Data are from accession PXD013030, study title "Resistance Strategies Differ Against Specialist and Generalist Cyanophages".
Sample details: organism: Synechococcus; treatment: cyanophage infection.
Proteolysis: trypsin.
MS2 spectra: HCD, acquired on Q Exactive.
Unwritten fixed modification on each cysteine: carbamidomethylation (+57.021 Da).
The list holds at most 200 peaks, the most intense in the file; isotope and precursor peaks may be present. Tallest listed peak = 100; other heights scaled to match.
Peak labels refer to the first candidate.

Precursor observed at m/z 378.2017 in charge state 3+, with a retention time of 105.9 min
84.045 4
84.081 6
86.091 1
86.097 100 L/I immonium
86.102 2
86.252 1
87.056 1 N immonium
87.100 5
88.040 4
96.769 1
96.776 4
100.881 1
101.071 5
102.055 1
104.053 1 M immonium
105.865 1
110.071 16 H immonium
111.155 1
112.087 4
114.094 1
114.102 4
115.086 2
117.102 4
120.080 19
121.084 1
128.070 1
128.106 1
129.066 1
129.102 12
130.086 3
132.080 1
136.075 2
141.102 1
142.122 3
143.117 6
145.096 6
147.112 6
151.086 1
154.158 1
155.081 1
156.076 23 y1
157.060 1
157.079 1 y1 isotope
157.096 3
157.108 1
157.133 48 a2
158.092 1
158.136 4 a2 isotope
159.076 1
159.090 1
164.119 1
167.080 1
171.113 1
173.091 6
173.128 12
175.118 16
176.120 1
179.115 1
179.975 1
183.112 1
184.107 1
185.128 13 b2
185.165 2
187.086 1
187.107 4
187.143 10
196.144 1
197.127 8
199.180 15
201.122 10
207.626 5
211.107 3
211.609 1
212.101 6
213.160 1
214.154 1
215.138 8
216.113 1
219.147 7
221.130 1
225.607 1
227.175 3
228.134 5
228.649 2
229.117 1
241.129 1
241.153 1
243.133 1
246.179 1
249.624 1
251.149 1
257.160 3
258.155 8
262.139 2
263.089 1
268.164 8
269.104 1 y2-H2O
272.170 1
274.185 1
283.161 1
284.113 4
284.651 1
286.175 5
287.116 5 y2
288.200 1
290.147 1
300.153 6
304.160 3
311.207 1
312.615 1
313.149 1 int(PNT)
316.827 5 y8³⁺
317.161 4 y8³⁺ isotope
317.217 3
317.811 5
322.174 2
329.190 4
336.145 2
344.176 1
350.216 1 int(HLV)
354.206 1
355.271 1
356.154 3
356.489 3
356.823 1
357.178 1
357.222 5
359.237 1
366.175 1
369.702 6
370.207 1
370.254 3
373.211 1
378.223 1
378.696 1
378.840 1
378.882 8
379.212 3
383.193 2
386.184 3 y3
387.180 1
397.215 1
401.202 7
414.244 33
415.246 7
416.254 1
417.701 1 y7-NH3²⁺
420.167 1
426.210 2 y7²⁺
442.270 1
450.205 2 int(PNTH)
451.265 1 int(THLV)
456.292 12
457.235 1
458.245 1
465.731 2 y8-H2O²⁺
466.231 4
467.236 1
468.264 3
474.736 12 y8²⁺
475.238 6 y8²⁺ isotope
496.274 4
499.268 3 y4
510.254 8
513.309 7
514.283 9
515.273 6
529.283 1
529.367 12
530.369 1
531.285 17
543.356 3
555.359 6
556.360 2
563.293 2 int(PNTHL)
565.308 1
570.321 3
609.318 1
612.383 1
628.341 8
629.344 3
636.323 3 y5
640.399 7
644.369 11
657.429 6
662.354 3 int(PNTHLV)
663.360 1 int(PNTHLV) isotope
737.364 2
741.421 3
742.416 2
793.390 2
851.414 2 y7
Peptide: AIPNTHLVMH
Chance of being right: 99%
Mods: none | Monoisotopic mass: 1131.5859 Da | Precursor mass error: -2.3 ppm | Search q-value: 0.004 | Precursor neutral mass: 1131.583 Da | Cleavage: one end was not made by the enzyme | Residues the ladder does not order: A1-I2, N4-T5